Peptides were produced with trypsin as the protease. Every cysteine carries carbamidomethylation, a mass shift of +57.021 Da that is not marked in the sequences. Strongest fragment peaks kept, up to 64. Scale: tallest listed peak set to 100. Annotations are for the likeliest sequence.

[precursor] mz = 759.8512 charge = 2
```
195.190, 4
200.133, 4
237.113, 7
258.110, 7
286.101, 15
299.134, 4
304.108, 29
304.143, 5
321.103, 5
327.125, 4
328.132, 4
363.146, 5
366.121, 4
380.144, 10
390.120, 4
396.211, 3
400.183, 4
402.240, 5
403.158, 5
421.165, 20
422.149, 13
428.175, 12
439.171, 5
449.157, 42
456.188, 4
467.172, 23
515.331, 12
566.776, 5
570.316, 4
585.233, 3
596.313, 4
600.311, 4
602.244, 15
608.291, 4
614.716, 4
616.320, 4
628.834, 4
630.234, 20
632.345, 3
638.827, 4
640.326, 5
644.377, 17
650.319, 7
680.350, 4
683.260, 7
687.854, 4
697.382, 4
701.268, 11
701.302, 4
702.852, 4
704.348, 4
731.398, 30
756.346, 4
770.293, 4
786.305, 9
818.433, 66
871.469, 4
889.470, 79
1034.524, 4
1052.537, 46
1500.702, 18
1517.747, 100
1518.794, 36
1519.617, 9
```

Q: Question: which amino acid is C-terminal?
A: The residue is arginine (R).

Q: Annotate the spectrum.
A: 402.240 -> y3 +NLR | 515.331 -> y4 +L | 644.377 -> y5 +E | 731.398 -> y6 +S | 818.433 -> y7 +S | 889.470 -> y8 +A | 1052.537 -> y9 +Y | 608.291 -> y10²⁺ +Y | 304.108 -> b3 +SDT | 467.172 -> b4 +Y | 630.234 -> b5 +Y | 701.268 -> b6 +A | 871.469 -> y8-H2O | 1034.524 -> y9-H2O | 650.319 -> y11-NH3²⁺ | 286.101 -> b3-H2O | 449.157 -> b4-H2O | 683.260 -> b6-H2O | 770.293 -> b7-H2O | 602.244 -> a5 | 380.144 -> internal DTY | 428.175 -> internal TYY

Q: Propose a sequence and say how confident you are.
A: SDTYYASSELNLR
P(correct): 0.99

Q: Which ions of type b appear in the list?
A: b3, b4, b5 and b6.

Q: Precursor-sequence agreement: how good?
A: -7.9 ppm, based on a calculated m/z of 759.8572.

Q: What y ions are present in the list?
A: y3, y4, y5, y6, y7, y8, y9 and y10.

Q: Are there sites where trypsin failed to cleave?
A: Missed sites: 0.